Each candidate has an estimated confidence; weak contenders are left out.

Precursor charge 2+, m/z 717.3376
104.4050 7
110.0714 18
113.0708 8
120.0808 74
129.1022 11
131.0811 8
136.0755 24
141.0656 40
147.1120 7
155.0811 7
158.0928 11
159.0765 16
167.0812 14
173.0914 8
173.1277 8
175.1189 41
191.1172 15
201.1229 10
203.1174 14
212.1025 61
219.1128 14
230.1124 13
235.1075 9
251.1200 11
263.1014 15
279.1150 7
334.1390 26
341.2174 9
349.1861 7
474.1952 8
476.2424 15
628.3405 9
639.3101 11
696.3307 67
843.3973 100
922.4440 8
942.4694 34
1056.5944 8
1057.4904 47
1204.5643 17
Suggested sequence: GTAFDVFGYTAER
Reliability: high, 99%
Molecular formula: C65H92N16O21
Calculated mass: 1432.6623 Da
Precursor mass error: -1.1 ppm
Matched intensity: 81%
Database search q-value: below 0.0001
Source protein: 2-oxoacid:ferredoxin/flavodoxin oxidoreductase, gamma subunit (L490_4275, A0ABR4RJK6)
Organism: Bordetella bronchiseptica
Order taken from the database: G1-T2, T10-E12
Peak identities: 120.08 imm. F, 131.08 a2, 136.08 imm. Y, 141.07 b2-H2O, 155.08 int. TA-H2O, 158.09 y1-NH3, 159.08 b2, 173.09 int. TA, 175.12 y1, 191.12 int. AF-CO, 212.10 b3-H2O, 219.11 int. AF, 230.11 b3, 235.11 int. FD-CO, 263.10 int. FD, 334.14 int. AFD, 474.20 b5-H2O, 476.24 y4, 639.31 y5, 696.33 y6, 843.40 y7, 942.47 y8, 1057.49 y9, 1204.56 y10

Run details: The origin of the sample is Bordetella bronchiseptica. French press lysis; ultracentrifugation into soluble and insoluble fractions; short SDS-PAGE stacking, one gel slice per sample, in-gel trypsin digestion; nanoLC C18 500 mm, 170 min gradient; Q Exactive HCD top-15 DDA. Recorded for this sample: material: cells; medium: Stainer-Scholte medium. Protein cleavage by trypsin. Recorded on Q Exactive.